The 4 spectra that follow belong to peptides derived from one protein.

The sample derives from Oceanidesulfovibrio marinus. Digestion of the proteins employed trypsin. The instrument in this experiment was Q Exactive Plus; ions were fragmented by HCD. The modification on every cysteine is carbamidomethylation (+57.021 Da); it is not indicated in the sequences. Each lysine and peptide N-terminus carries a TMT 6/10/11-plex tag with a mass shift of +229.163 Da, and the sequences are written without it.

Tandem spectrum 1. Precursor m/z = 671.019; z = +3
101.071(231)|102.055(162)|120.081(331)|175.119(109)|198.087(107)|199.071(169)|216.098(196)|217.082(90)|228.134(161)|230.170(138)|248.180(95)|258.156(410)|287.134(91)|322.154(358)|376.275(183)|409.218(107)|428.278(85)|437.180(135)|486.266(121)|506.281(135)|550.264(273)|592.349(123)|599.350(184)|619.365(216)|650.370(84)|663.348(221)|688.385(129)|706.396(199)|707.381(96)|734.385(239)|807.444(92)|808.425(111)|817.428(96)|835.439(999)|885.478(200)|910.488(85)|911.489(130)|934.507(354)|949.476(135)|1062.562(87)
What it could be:
1. FELSEVQSQAILDM[Oxidation]R 0.99
Marked peaks:
| m/z | ion |
|---|---|
| 175.119 | y1+ |
| 322.154 | y2+ |
| 437.180 | y3+ |
| 550.264 | y4+ |
| 663.348 | y5+ |
| 734.385 | y6+ |
| 949.476 | y8+ |
| 506.281 | b2+ |
| 619.365 | b3+ |
| 706.396 | b4+ |
| 835.439 | b5+ |
| 934.507 | b6+ |
| 1062.562 | b7+ |
| 258.156 | y2-CH4SO+ |
| 486.266 | y4-CH4SO+ |
| 599.350 | y5-CH4SO+ |
| 885.478 | y8-CH4SO+ |
| 688.385 | b4-H2O+ |
| 817.428 | b5-H2O+ |
| 807.444 | a5+ |
| 198.087 | internal-QS-H2O |
| 199.071 | internal-SE-H2O |
| 216.098 | internal-QS |
| 217.082 | internal-SE |
| 228.134 | internal-VQ |
| 287.134 | internal-SQA |
| 101.071 | Imm-Q |
| 102.055 | Imm-E |
| 120.081 | Imm-F |
| 230.170 | tag ion |

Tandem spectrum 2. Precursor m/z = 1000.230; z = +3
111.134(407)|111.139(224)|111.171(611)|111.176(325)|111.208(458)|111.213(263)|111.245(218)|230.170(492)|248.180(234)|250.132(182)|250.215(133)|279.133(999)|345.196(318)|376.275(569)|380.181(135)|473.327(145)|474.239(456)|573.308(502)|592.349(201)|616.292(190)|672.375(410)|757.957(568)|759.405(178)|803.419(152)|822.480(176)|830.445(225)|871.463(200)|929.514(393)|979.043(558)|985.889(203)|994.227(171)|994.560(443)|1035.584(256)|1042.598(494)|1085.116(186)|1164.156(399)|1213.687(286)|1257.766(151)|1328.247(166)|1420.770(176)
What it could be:
1. DEVVSAVIPSEETRPQILTISEK 0.99
Marked peaks:
| m/z | ion |
|---|---|
| 376.275 | y1+ |
| 592.349 | y3+ |
| 1257.766 | y9+ |
| 757.957 | y11++ |
| 822.480 | y12++ |
| 979.043 | y15++ |
| 1035.584 | y16++ |
| 1085.116 | y17++ |
| 1164.156 | y19++ |
| 1213.687 | y20++ |
| 345.196 | b1+ |
| 474.239 | b2+ |
| 573.308 | b3+ |
| 672.375 | b4+ |
| 759.405 | b5+ |
| 830.445 | b6+ |
| 929.514 | b7+ |
| 1042.598 | b8+ |
| 871.463 | b14++ |
| 994.227 | precursor-H2O+++ |
| 994.560 | precursor-NH3+++ |
| 230.170 | tag ion |

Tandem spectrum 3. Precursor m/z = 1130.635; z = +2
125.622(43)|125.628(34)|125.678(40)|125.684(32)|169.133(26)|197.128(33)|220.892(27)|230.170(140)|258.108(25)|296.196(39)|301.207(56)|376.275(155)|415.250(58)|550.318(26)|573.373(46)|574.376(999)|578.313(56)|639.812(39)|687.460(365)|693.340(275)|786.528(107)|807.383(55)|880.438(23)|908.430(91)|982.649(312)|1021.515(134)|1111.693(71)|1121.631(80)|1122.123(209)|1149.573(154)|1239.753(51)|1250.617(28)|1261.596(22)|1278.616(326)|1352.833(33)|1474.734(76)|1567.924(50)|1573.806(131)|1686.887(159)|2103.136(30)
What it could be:
1. ANYDNTLQEPVVLPTK 0.99
Marked peaks:
| m/z | ion |
|---|---|
| 376.275 | y1+ |
| 574.376 | y3+ |
| 687.460 | y4+ |
| 786.528 | y5+ |
| 982.649 | y7+ |
| 1111.693 | y8+ |
| 1239.753 | y9+ |
| 1352.833 | y10+ |
| 1567.924 | y12+ |
| 301.207 | b1+ |
| 415.250 | b2+ |
| 578.313 | b3+ |
| 693.340 | b4+ |
| 807.383 | b5+ |
| 908.430 | b6+ |
| 1021.515 | b7+ |
| 1149.573 | b8+ |
| 1278.616 | b9+ |
| 1474.734 | b11+ |
| 1573.806 | b12+ |
| 1686.887 | b13+ |
| 1261.596 | b9-NH3+ |
| 550.318 | a3+ |
| 880.438 | a6+ |
| 1250.617 | a9+ |
| 1121.631 | precursor-H2O++ |
| 1122.123 | precursor-NH3++ |
| 169.133 | internal-PV-CO |
| 197.128 | internal-PV |
| 258.108 | internal-QE |
| 296.196 | internal-PVV |
| 230.170 | tag ion |

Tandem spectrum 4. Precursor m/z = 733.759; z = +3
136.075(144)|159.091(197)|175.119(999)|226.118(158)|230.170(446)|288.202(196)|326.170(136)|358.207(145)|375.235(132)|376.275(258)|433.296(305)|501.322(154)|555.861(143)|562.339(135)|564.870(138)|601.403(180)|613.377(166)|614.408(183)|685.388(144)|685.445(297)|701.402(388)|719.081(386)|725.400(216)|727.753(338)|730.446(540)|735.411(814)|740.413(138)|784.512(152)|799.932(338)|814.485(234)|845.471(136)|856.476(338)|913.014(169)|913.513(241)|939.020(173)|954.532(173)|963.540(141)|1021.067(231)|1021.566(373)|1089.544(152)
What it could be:
1. TGLIAVGLRDEDELITVR 0.99
Marked peaks:
| m/z | ion |
|---|---|
| 175.119 | y1+ |
| 375.235 | y3+ |
| 601.403 | y5+ |
| 730.446 | y6+ |
| 845.471 | y7+ |
| 1089.544 | y9+ |
| 501.322 | b3+ |
| 614.408 | b4+ |
| 685.445 | b5+ |
| 784.512 | b6+ |
| 555.861 | b9++ |
| 613.377 | b10++ |
| 735.411 | b12++ |
| 799.932 | b13++ |
| 856.476 | b14++ |
| 913.014 | b15++ |
| 963.540 | b16++ |
| 358.207 | y3-NH3+ |
| 954.532 | b16-H2O++ |
| 727.753 | precursor-H2O+++ |
| 230.170 | tag ion |
| 913.513 | b15++ 13C |

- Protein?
  DNA gyrase subunit A (gyrA, A0A6P1ZJT4).

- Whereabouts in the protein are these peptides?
  ANYDNTLQEPVVLPTK (161-176), FELSEVQSQAILDMR (427-441), TGLIAVGLRDEDELITVR (649-666), DEVVSAVIPSEETRPQILTISEK (710-732).

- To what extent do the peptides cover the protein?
  Coverage by residue: 72 of 826 (9%).